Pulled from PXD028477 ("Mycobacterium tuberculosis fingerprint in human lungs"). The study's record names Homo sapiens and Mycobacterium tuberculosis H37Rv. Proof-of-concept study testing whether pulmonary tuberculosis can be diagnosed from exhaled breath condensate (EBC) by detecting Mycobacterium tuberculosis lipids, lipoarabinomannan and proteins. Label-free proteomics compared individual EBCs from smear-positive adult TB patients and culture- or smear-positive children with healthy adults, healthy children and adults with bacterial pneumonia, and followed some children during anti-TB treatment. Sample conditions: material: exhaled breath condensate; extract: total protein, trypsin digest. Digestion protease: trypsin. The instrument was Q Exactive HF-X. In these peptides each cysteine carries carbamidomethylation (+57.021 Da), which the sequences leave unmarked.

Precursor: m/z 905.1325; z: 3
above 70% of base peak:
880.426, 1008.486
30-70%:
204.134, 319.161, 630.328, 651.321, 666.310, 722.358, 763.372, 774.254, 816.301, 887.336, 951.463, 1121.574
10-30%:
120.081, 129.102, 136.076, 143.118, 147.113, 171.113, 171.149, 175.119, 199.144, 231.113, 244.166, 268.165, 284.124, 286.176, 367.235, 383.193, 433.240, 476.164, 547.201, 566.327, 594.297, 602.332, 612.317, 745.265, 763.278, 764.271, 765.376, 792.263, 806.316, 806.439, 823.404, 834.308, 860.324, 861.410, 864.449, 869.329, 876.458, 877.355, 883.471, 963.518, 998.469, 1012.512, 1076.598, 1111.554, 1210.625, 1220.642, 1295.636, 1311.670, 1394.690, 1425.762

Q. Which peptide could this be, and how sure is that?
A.
* GVLM(+15.99)GGVPGVEPADVVVIGAGTAGYNAAR (0.90)

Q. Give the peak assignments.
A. 1008.486 y11; 880.426 y9; 630.328 b7; 651.321 y6; 1121.574 y12; 951.463 y10; 722.358 y7; 1012.512 b11; 383.193 internal PGVE; 284.124 internal PAD; 823.404 y8; 129.102 a2; 566.327 b7-CH4SO; 602.332 a7; 1220.642 y13; 612.317 b7-H2O; 1295.636 b14; 136.076 imm. Y; 175.119 y1; 883.471 b10; 1394.690 b15; 594.297 y5